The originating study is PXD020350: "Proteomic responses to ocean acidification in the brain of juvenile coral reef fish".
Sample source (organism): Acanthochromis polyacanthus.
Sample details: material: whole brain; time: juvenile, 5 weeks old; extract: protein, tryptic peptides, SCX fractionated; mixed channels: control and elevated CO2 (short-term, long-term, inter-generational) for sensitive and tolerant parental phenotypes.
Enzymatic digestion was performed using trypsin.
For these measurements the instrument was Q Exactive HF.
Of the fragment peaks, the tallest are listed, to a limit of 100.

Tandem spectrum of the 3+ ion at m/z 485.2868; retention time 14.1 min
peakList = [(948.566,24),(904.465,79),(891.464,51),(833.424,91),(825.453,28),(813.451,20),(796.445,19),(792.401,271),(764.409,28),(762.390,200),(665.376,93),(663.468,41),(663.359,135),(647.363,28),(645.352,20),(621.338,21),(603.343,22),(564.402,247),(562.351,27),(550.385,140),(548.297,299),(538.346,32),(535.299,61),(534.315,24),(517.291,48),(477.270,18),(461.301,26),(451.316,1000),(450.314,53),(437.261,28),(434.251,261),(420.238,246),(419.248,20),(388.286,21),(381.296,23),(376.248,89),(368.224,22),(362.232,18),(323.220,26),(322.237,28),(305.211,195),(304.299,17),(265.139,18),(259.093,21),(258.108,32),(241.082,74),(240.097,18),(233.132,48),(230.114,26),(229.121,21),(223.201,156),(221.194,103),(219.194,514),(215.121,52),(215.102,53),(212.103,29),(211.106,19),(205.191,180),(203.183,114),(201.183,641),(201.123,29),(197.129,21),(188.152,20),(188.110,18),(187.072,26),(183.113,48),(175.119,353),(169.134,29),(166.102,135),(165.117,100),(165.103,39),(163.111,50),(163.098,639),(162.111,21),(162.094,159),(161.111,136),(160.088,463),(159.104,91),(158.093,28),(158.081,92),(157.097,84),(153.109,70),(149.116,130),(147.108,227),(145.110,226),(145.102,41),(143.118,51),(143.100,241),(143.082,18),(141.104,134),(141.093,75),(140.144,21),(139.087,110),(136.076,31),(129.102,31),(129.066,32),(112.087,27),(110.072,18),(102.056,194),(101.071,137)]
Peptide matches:
1) [iTRAQ8plex]-DQVDAAVK[iTRAQ8plex] | firm
Theoretical neutral mass: 1452.8398 Da; Bonds covered: 7 of 7; Protein: Bifunctional glutamate/proline--tRNA ligase (A0A3Q1EBQ1); Neutral mass: 1452.839 Da
Fragment ions: 101.071 (imm(Q)), 305.211 (whole tag), 420.238 (b1), 451.316 (y1), 548.297 (b2), 550.385 (y2), 647.363 (b3), 762.390 (b4), 833.424 (b5), 904.465 (b6)